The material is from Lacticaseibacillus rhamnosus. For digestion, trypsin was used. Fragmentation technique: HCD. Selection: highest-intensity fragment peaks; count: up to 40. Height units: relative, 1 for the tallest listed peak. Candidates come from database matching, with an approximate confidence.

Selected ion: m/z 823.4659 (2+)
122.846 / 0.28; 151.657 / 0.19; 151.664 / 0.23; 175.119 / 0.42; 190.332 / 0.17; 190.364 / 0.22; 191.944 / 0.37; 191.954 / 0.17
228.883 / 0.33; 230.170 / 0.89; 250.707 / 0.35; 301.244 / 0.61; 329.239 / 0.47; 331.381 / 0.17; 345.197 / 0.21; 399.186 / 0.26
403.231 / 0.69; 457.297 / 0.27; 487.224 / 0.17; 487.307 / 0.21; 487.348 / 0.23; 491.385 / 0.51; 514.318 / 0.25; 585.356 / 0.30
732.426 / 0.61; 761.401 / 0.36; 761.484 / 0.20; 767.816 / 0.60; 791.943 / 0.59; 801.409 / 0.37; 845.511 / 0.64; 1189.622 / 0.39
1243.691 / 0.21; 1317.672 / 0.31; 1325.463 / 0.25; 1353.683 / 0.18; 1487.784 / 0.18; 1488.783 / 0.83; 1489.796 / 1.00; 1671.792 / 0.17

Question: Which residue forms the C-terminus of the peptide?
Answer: Arginine [R].

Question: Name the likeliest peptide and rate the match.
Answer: (tmt)-VQGAFIPSVDVER
Match confidence: high, 90%
Other candidates: none close

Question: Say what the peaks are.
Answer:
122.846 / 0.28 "unassigned"; 151.657 / 0.19 "unassigned"; 151.664 / 0.23 "unassigned"; 175.119 / 0.42 "y1"; 190.332 / 0.17 "unassigned"; 190.364 / 0.22 "unassigned"; 191.944 / 0.37 "unassigned"; 191.954 / 0.17 "unassigned"
228.883 / 0.33 "unassigned"; 230.170 / 0.89 "intact tag"; 250.707 / 0.35 "unassigned"; 301.244 / 0.61 "a1"; 329.239 / 0.47 "b1"; 331.381 / 0.17 "unassigned"; 345.197 / 0.21 "unassigned"; 399.186 / 0.26 "internal PSVD"
403.231 / 0.69 "y3"; 457.297 / 0.27 "b2"; 487.224 / 0.17 "unassigned"; 487.307 / 0.21 "unassigned"; 487.348 / 0.23 "unassigned"; 491.385 / 0.51 "unassigned"; 514.318 / 0.25 "b3"; 585.356 / 0.30 "b4"
732.426 / 0.61 "b5"; 761.401 / 0.36 "unassigned"; 761.484 / 0.20 "unassigned"; 767.816 / 0.60 "unassigned"; 791.943 / 0.59 "unassigned"; 801.409 / 0.37 "y7"; 845.511 / 0.64 "b6"; 1189.622 / 0.39 "y11"
1243.691 / 0.21 "b10"; 1317.672 / 0.31 "y12"; 1325.463 / 0.25 "unassigned"; 1353.683 / 0.18 "unassigned"; 1487.784 / 0.18 "unassigned"; 1488.783 / 0.83 "unassigned"; 1489.796 / 1.00 "unassigned"; 1671.792 / 0.17 "unassigned"

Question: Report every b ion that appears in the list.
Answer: b1, b2, b3, b4, b5, b6 and b10.

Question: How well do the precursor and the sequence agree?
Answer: Error +8.2 ppm vs. calculated m/z 823.4592.

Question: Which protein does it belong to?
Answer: DNA translocase FtsK (E6L36_10500, A0AB74IDW6), residues 655 to 667 (not unique: other genes encoding it, 4).

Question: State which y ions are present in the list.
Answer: y1, y3, y7, y11 and y12.